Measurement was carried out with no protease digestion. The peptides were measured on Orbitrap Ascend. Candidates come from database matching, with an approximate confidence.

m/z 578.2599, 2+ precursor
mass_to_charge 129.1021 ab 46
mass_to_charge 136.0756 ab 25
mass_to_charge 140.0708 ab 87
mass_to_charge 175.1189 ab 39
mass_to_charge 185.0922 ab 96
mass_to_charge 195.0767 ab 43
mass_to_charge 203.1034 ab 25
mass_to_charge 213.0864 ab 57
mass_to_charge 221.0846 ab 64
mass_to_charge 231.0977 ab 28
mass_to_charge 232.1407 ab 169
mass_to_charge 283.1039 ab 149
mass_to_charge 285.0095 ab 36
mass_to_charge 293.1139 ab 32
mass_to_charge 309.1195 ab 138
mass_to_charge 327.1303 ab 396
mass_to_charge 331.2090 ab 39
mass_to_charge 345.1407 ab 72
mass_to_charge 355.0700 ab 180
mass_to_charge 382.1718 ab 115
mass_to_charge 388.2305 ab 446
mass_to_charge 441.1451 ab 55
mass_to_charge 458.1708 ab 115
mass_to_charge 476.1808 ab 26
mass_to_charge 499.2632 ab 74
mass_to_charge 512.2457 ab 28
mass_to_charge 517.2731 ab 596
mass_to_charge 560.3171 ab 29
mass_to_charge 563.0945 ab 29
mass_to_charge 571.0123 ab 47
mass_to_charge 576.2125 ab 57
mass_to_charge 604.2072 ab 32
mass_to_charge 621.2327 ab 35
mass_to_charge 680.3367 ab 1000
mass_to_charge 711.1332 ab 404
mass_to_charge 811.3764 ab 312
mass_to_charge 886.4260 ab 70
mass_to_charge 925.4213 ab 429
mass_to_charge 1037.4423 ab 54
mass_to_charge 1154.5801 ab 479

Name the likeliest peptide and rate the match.
ETNMYEGVGR [99%]

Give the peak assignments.
imm(Y) at 136.08; y1 at 175.12; a2 at 203.10; b2-H2O at 213.09; b2 at 231.10; y2 at 232.14; internal YE at 293.11; b3-H2O at 327.13; y3 at 331.21; b3 at 345.14; y4 at 388.23; b4-H2O at 458.17; b4 at 476.18; y5-H2O at 499.26; y5 at 517.27; b5-H2O at 621.23; y6 at 680.34; y7 at 811.38; y8 at 925.42

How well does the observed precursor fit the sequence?
The calculated m/z is 578.2586, so the error is +2.3 ppm.

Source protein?
Prefoldin subunit 1 (PFDN1, O60925), residues 57 to 66.

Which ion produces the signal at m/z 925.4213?
The annotation at m/z 925.4213 is y8, which stands for the last 8 residues (NMYEGVGR), charge 1+.